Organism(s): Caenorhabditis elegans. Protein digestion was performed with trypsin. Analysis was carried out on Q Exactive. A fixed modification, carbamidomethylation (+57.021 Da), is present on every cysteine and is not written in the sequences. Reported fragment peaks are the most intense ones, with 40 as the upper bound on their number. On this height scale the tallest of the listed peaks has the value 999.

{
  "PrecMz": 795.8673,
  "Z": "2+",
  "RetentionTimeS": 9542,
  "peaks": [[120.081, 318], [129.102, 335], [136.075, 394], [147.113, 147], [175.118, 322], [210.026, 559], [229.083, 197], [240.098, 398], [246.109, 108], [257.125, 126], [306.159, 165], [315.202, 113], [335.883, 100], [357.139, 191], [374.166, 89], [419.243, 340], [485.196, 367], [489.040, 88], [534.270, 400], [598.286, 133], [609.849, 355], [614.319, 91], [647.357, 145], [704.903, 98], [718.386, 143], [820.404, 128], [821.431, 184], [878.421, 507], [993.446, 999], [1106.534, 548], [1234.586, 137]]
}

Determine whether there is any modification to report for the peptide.
Yes, list acetylation on the N-terminus.

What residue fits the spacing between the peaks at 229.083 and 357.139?
The gap equals 128.056 and corresponds to glutamine (Q), which has a residue mass of 128.059.

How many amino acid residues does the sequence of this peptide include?
Length: 13 residues.

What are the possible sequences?
(+42.01)-GEQQLDCALDLMR (prob. 0.99)

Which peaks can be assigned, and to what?
y8 (993.446), y9 (1106.534), y7 (878.421), y4 (534.270), b4 (485.196), y3 (419.243), y1 (175.118), b2 (229.083), b3 (357.139), y2 (306.159), y5 (647.357), y6 (718.386), y10 (1234.586), b5 (598.286), int QQ (257.125)

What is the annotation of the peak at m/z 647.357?
Peak m/z 647.357 -> y5: the last 5 residues (LDLMR), charge 1+.

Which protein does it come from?
F-actin-capping protein subunit beta (cap-2, P34686), residues 2 to 14.

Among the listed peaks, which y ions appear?
y1, y2, y3, y4, y5, y6, y7, y8, y9 and y10.

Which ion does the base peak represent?
That's y8 at m/z 993.446, in other words the last 8 residues (DCALDLMR), charge 1+.